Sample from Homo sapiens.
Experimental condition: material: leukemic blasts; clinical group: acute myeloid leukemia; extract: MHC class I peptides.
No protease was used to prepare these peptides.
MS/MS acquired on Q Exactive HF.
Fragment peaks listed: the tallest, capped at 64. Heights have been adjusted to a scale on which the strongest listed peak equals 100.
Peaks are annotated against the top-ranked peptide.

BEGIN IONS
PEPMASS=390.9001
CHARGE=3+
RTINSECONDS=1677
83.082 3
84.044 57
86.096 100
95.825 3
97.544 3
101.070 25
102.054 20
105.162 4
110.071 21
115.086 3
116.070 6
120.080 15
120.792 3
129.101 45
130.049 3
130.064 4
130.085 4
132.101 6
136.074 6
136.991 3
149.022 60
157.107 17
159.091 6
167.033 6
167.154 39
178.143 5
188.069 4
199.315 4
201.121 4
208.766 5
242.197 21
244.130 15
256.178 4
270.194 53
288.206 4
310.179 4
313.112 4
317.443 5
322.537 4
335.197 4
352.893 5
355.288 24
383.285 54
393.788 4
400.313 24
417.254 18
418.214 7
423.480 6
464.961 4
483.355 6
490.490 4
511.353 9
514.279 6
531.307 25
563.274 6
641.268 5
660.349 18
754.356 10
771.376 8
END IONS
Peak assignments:
mz,ion
132.101,y1 +L
288.206,y2 +R
417.254,y3 +E
531.307,y4 +N
660.349,y5 +E
270.194,b2 +RI
383.285,b3 +I
511.353,b4 +Q
256.178,b4 2+
514.279,y4-NH3
771.376,y6-NH3
242.197,a2
355.288,a3
483.355,a4
84.044,immonium E-H2O
86.096,immonium L/I
101.070,immonium Q
102.054,immonium E
Assignment: RIIQENERL, 99%
Modifications: none
Elemental formula: C49H87N17O16
Theoretical neutral mass: 1169.6517 Da
Explained intensity: 54%
Bonds covered: 7 of 8
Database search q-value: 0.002
From protein: FK506-binding protein 15 (FKBP15, Q5T1M5)
Residues: 569-577
Measured neutral mass: 1169.678 Da
Stretches of unproven order: R1-I2